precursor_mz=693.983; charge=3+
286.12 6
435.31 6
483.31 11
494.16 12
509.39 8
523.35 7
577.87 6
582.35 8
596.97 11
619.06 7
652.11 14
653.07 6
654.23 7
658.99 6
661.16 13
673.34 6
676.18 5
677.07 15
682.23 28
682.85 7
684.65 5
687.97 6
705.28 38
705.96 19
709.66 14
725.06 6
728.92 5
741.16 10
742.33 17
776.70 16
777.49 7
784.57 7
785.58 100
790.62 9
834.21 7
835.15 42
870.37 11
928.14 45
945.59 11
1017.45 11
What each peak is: [(483.31, "y4"), (582.35, "y5"), (742.33, "y6"), (870.37, "y7"), (1017.45, "y8"), (509.39, "y8(2+)"), (577.87, "y9(2+)"), (677.07, "y11(2+)"), (705.28, "y12(2+)"), (785.58, "y13(2+)"), (835.15, "y14(2+)"), (928.14, "y16(2+)"), (494.16, "b5-NH3"), (654.23, "b6-NH3"), (523.35, "b10-H2O(2+)"), (596.97, "b11-H2O(2+)"), (687.97, "precursor-H2O(3+)")]
Possible sequences: {"QPGEVC(cam)GPTHFQC(cam)VSTNR(+6)": "99%"}
Modifications: carbamidomethylation on C6, carbamidomethylation on C13 and a heavy SILAC label on R18
Elemental formula: C79[13C]6H132N28O29S2
Protein match: Basement membrane-specific heparan sulfate proteoglycan core protein (Hspg2, Q05793)
Location: 363-380
Taxon: Mus musculus
Measured neutral mass: 2078.927 Da
Residues whose order the peaks leave open: Q1-P2, G3-E4, P8-T9, S15-R18

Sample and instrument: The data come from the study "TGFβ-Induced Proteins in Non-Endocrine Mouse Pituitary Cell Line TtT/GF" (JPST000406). organism=Mus musculus. Sample conditions: strain: TtT/GF; material: cultured cells; silac mix: vehicle (light) and TGFβ (heavy); fraction: fraction 15. Peptides were produced with trypsin as the protease. The spectra were recorded on LTQ Orbitrap. MS2 resolution: low (0.5 m/z tolerance).